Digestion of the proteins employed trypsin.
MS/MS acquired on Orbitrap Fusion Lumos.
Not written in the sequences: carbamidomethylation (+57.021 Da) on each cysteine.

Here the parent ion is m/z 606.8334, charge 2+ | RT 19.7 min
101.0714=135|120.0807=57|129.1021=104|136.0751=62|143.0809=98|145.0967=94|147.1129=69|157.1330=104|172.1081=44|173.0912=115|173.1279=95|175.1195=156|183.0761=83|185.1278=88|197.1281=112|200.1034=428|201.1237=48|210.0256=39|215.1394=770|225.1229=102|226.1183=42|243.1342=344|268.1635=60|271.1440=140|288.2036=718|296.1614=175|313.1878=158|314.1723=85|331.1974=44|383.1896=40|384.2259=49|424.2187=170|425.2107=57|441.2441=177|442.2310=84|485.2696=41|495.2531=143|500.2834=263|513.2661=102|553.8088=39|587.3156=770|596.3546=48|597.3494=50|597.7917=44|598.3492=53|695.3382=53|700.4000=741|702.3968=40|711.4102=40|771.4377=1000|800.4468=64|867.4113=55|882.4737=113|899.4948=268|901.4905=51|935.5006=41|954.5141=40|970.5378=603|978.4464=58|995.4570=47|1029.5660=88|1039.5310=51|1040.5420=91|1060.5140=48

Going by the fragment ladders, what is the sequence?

The precursor sits at m/z 606.8334 with charge 2+, so the neutral mass is 1211.652 Da.

y ladder, read from the C-terminal end, beginning with water plus a proton (19.018):
y1 175.1195: +156.1017 = R
y2 288.2036: +113.0841 = L/I
y4 500.2834: +212.0798 = a gap, perhaps D + P
y5 587.3156: +87.0322 = S
y6 700.4000: +113.0844 = L/I
y7 771.4377: +71.0377 = A
y8 899.4948: +128.0571 = Q
y9 970.5378: +71.0430 = A
What remains between the final y ion and the whole peptide (MH+)? 242.12 = a gap, perhaps E + L/I, or K + N

b fragments, read from the N-terminus, starting with one proton (1.007):
b2 243.1342: +242.1269 = a gap, perhaps E + L/I, or K + N
b3 314.1723: +71.0381 = A
b4 442.2310: +128.0587 = Q
b5 513.2661: +71.0351 = A

These singly charged ions give only part of the sequence: [gap 242.1269]AQALS[gap 212.0798]LR. L = Leu or Ile.

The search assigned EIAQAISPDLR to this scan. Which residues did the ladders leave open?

Gap 242.1269 -> EI (242.127)
Gap 212.0798 -> PD (212.080)
Its calculated mass is 1211.651 Da, and the precursor gives 1211.652.

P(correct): 99%
Annotated peaks: 101.0714 = imm Q, 157.1330 = IA-28 internal, 172.1081 = AQ-28 internal, 173.1279 = IS-28 internal, 175.1195 = y1, 185.1278 = IA internal, 200.1034 = AQ internal, 201.1237 = IS internal, 215.1394 = a2, 225.1229 = b2-18, 243.1342 = b2, 288.2036 = y2, 296.1614 = b3-18, 313.1878 = IAQ internal, 314.1723 = b3, 384.2259 = IAQA internal, 424.2187 = b4-18, 441.2441 = y8-18^2, 442.2310 = b4, 485.2696 = a5, 495.2531 = b5-18, 500.2834 = y4, 513.2661 = b5, 587.3156 = y5, 700.4000 = y6, 771.4377 = y7, 882.4737 = y8-17, 899.4948 = y8, 970.5378 = y9